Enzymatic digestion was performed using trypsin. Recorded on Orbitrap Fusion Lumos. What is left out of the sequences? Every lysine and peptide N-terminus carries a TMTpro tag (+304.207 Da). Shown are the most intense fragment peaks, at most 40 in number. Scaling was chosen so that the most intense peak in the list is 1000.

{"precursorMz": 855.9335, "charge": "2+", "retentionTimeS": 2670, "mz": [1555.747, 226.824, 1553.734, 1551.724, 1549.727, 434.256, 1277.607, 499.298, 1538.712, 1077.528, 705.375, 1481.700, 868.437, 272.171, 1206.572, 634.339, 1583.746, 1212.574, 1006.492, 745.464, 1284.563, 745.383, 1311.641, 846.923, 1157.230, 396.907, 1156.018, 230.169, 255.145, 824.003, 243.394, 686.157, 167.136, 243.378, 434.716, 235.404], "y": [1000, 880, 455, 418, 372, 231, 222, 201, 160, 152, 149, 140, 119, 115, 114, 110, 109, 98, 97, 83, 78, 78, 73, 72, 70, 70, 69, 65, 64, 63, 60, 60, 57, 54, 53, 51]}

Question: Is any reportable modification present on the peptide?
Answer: No, none to report.

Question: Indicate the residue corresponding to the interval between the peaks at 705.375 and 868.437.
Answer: A residue mass of 163.063, that of tyrosine (Y), matches the observed gap of 163.062.

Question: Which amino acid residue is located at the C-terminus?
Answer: R, arginine.

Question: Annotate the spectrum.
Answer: 434.256 b1; 1277.607 y11; 499.298 y4; 1077.528 y9; 705.375 b4; 868.437 b5; 272.171 y2; 1206.572 y10; 634.339 b3; 1212.574 b8; 1006.492 y8; 1311.641 b9; 846.923 precursor-H2O²⁺; 255.145 y2-NH3

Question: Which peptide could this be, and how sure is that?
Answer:
#1 EAEAYTNEVQPR - 99%

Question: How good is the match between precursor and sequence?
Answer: m/z calculated: 855.9345. Resulting error: -1.2 ppm.